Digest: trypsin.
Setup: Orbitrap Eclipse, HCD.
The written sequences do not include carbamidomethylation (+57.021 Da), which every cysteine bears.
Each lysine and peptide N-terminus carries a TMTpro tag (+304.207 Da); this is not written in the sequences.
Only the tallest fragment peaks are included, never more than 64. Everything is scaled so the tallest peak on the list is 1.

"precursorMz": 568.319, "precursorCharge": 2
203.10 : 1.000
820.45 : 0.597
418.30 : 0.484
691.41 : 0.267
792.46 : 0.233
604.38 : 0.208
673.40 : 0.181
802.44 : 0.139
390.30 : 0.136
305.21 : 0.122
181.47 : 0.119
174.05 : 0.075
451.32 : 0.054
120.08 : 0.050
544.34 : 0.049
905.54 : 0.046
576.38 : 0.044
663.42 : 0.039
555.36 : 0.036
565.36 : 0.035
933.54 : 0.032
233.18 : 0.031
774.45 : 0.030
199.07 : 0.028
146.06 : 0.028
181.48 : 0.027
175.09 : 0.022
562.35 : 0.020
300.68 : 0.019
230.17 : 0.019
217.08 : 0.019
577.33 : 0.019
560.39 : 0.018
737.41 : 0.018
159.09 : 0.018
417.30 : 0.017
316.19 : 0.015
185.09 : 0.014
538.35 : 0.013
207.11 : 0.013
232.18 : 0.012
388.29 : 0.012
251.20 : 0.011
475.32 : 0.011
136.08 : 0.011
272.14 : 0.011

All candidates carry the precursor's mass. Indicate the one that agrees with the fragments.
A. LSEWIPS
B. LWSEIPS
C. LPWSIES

Choose B, LWSEIPS.

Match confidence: 0.90
Annotated peaks: 203.10 = y_2; 820.45 = b_4; 418.30 = b_1; 691.41 = b_3; 792.46 = a_4; 604.38 = b_2; 673.40 = b_3-H2O; 802.44 = b_4-H2O; 390.30 = a_1; 305.21 = cleaved tag; 905.54 = a_5; 576.38 = a_2; 663.42 = a_3; 933.54 = b_5; 199.07 = int(SE-H2O); 217.08 = int(SE); 159.09 = Imm-W; 316.19 = y_3; 185.09 = y_2-H2O